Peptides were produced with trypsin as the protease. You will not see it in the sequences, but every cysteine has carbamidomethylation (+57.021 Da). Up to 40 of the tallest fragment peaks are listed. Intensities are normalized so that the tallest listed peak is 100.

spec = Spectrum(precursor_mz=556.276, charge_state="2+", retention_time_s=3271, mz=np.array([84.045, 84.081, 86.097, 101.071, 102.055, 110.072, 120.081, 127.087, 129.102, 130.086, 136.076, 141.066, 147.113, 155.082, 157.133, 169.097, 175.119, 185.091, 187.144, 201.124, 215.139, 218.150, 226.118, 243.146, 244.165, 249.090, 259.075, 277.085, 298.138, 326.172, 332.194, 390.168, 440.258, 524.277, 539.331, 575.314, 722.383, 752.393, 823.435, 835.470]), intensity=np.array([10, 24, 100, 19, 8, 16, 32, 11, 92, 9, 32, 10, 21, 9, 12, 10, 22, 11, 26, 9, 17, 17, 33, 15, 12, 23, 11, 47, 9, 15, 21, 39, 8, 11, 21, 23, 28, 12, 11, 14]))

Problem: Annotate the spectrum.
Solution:
- 218.150: y2+
- 332.194: y3+
- 575.314: y6+
- 722.383: y7+
- 835.470: y8+
- 277.085: b2+
- 390.168: b3+
- 201.124: y2-NH3+
- 259.075: b2-H2O+
- 326.172: b3-CH4SO+
- 249.090: a2+
- 524.277: p-CH4SO++
- 243.146: int NK
- 84.045: imm(E-H2O)
- 84.081: imm(K-NH3)
- 86.097: imm(L/I)
- 102.055: imm(E)
- 120.081: imm(F)

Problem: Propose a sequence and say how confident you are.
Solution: M(+15.99)ELFGSVNKA
Match probability: 0.99

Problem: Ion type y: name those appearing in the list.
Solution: y2, y3, y6, y7 and y8.

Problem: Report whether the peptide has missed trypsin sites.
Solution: Count: 1. Location: after K9.

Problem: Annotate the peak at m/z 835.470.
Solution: Assignment for m/z 835.470: y8+, i.e. the last 8 residues (LFGSVNKA), charge 1+.